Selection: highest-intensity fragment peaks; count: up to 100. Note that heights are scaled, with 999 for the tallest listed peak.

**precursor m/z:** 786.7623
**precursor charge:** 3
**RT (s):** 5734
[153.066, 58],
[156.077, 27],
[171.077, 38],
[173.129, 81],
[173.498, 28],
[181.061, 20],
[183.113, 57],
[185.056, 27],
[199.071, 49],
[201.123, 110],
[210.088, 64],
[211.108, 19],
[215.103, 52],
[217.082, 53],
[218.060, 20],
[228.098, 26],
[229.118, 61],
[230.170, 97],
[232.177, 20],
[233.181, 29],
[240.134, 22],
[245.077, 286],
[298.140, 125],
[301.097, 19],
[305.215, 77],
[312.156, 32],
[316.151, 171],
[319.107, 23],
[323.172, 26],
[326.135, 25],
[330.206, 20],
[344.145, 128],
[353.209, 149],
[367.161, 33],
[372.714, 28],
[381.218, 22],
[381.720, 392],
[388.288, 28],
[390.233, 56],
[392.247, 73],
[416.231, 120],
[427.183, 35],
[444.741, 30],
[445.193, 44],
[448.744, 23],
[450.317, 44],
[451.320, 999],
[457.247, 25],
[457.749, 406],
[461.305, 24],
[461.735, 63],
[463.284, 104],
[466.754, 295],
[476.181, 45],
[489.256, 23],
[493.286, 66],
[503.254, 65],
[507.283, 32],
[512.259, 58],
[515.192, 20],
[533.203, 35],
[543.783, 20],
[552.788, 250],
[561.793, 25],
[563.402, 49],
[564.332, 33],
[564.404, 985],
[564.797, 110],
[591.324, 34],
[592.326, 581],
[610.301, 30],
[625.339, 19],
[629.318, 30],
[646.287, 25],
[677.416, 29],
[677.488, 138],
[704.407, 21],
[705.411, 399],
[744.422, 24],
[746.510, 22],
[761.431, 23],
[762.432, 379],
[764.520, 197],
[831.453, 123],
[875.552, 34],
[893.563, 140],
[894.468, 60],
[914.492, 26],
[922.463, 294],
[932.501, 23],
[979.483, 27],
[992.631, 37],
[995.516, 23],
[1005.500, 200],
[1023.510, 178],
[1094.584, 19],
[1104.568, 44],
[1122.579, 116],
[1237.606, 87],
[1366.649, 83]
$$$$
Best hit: [+304.2071]-SAELGC[+57.0215]TVDEVESLIK[+304.2071]
Confidence: secure
Chemical formula: C89[13C]14H174N20[15N]4O35S
Error: +0.2 ppm
Explained intensity: 66%
Backbone bonds with an ion: 15 of 15
Residues the ladder does not order: none
Fragment assignments: 173.13 is TV-CO internal, 183.11 is TV-H2O internal, 199.07 is ES-H2O internal, 201.12 is TV internal, 211.11 is EV-H2O internal, 215.10 is VD internal, 217.08 is ES internal, 218.06 is GC[+57.0215] internal, 229.12 is EV internal, 245.08 is DE internal, 298.14 is TVD-H2O internal, 301.10 is GC[+57.0215]T-H2O internal, 305.22 is whole tag, 316.15 is TVD internal, 319.11 is GC[+57.0215]T internal, 326.14 is VDE-H2O internal, 344.15 is VDE internal, 392.25 is b1+, 445.19 is TVDE internal, 451.32 is y1+, 463.28 is b2+, 476.18 is C[+57.0215]TVD internal, 564.33 is a3+, 564.40 is y2+, 592.33 is b3+, 677.42 is a4+, 677.49 is y3+, 705.41 is b4+, 744.42 is b5-H2O+, 746.51 is y4-H2O+, 762.43 is b5+, 764.52 is y4+, 875.55 is y5-H2O+, 893.56 is y5+, 894.47 is a6+, 922.46 is b6+, 992.63 is y6+, 995.52 is a7+, 1005.50 is b7-H2O+, 1023.51 is b7+, 1094.58 is a8+, 1104.57 is b8-H2O+, 1122.58 is b8+, 1237.61 is b9+, 1366.65 is b10+

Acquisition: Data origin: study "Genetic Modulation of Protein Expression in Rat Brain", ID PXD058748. Sample organism: Rattus norvegicus. Experimental condition: material: whole brain. Digest: trypsin. Instrument: Orbitrap Fusion; fragmentation: HCD.